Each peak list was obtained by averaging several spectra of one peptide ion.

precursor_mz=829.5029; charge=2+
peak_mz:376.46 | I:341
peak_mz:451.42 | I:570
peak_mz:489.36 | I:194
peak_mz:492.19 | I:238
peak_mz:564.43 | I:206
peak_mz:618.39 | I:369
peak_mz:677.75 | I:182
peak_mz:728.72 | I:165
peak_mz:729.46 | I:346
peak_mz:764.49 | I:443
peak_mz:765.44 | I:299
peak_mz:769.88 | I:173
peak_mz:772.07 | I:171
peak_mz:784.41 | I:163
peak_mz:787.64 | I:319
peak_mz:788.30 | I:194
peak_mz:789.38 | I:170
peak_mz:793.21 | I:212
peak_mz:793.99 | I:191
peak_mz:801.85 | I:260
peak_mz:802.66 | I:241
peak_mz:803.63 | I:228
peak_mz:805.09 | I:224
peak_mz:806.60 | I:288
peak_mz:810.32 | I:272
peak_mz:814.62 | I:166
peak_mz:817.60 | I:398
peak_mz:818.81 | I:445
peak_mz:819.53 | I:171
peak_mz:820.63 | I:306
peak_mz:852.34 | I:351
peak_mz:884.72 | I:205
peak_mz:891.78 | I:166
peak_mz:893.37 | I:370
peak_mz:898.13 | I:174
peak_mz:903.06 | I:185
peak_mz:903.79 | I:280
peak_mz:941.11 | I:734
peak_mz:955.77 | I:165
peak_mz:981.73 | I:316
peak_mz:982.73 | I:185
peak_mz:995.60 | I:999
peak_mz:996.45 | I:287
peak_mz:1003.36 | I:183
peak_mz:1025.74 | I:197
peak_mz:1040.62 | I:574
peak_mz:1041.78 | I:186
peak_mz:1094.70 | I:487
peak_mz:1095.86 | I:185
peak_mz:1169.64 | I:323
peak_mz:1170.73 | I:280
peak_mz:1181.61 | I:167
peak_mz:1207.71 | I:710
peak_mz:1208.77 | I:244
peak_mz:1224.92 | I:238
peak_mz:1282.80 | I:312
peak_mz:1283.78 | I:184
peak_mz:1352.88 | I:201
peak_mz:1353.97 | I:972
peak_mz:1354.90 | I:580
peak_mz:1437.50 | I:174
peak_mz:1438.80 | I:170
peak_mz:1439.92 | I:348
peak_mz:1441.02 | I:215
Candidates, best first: {"[+304.2054]-ALEFSELLK[+304.2054]": "near certain"}
Mods: an iTRAQ 8-plex tag on the N-terminus and an iTRAQ 8-plex tag on K9
Molecular formula: C63[13C]14H128N16[15N]2O21
Intensity explained: 37%
Bonds covered: 8 of 8
Residues the ladder does not order: none
Explained peaks:
- 376.46: b1
- 451.42: y1
- 489.36: b2
- 564.43: y2
- 618.39: b3
- 677.75: y3
- 806.60: y4
- 820.63: precursor-H2O++
- 852.34: b5
- 893.37: y5
- 981.73: b6
- 982.73: b6 13C
- 1040.62: y6
- 1041.78: y6 13C
- 1094.70: b7
- 1095.86: b7 13C
- 1169.64: y7
- 1170.73: y7 13C
- 1207.71: b8
- 1208.77: b8 13C
- 1282.80: y8
- 1283.78: y8 13C

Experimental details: The sample originates from Arabidopsis thaliana. Fragment ions were generated by CID. Expect fragment mass errors of up to 0.5 m/z.